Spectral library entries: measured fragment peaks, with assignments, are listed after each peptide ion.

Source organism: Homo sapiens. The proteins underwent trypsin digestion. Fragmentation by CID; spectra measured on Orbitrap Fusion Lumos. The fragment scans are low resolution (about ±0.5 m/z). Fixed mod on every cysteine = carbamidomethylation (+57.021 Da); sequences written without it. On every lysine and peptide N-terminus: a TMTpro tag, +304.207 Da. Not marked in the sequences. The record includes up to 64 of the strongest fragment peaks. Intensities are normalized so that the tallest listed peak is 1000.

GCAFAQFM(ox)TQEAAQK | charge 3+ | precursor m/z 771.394
430.28 [38] 451.36 [718] [y1]
452.41 [127] [y1 iso1] 540.51 [42] [y7^2]
544.07 [102] [b7^2] 562.42 [104] [y2-NH3]
578.31 [37] 579.40 [582] [y2]
580.43 [152] [y2 iso1] 593.41 [53] [b3]
617.43 [71] [b8^2] 618.17 [59]
633.33 [56] [y3-NH3] 650.38 [466] [y3]
651.43 [120] [y3 iso1] 657.42 [38]
659.19 [97] 667.85 [93] [b9^2]
687.66 [93] [y9^2] 704.31 [54]
721.48 [241] [y4] 722.60 [94] [y4 iso1]
723.22 [67] 724.10 [48]
732.03 [189] [b10^2] 739.76 [577]
741.35 [38] 744.24 [130]
745.22 [54] 750.19 [127]
751.37 [57] 753.52 [42]
754.23 [91] 755.50 [50]
759.87 [222] 762.43 [129]
763.14 [83] 765.76 [70]
787.12 [50] [y11^2] 787.90 [105]
795.68 [35] 796.69 [843] [b11^2]
811.33 [97] [b5] 812.37 [40] [b5 iso1]
823.34 [211] 831.78 [389] [b12^2]
832.55 [658] 850.43 [102] [y5]
851.47 [35] 852.24 [53]
858.81 [130] 867.73 [1000] [b13^2]
922.64 [80] 923.44 [107]
931.80 [194] [b14^2] 939.35 [214] [b6]
940.70 [78] 1086.56 [102] [b7]
1087.62 [38] [b7 iso1] 1233.62 [87] [b8]
1234.96 [62] 1334.62 [50] [b9]
1335.63 [56] 1386.92 [34]
Reliability: secure

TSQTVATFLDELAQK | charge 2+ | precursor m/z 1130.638
451.42 [193] [y1] 527.99 [85]
579.42 [169] [y2] 603.89 [161]
650.37 [325] [y3] 722.37 [410] [b4]
749.84 [89] 763.40 [178] [y4]
803.45 [99] [b5-H2O] 821.44 [459] [b5]
833.57 [93] 845.17 [83]
864.84 [83] 874.41 [177] [b6-H2O or y5-H2O]
892.50 [976] [y5 or b6] 898.10 [94]
953.46 [83] 965.56 [427] [a7]
970.96 [130] 975.55 [209] [b7-H2O]
976.98 [86] 978.26 [125]
993.50 [175] [b7] 1007.52 [240] [y6]
1034.31 [120] 1051.46 [103]
1069.06 [111] 1073.45 [97]
1077.04 [339] 1081.52 [191]
1095.02 [123] 1101.79 [130]
1103.64 [170] [y7-NH3] 1105.48 [282]
1106.41 [152] 1112.82 [352]
1116.05 [187] 1117.47 [156]
1118.12 [87] 1120.51 [280] [y7]
1121.74 [535] [prec-H2O^2] 1122.75 [188]
1140.55 [119] [b8] 1171.84 [126]
1176.41 [124] 1253.58 [158] [b9]
1267.69 [324] [y8] 1275.56 [221]
1311.76 [104] 1350.07 [168]
1350.74 [264] [b10-H2O or y9-H2O] 1368.91 [1000] [y9]
1439.99 [594] [y10] 1494.86 [93]
1497.61 [210] [b11] 1498.63 [109] [b11 iso1]
1539.04 [129] 1582.71 [93]
1610.83 [265] [b12] 1639.75 [124] [y12]
1681.90 [292] [b13] 1809.91 [412] [b14]
1810.98 [106] [b14 iso1] 1855.15 [103]
Reliability: secure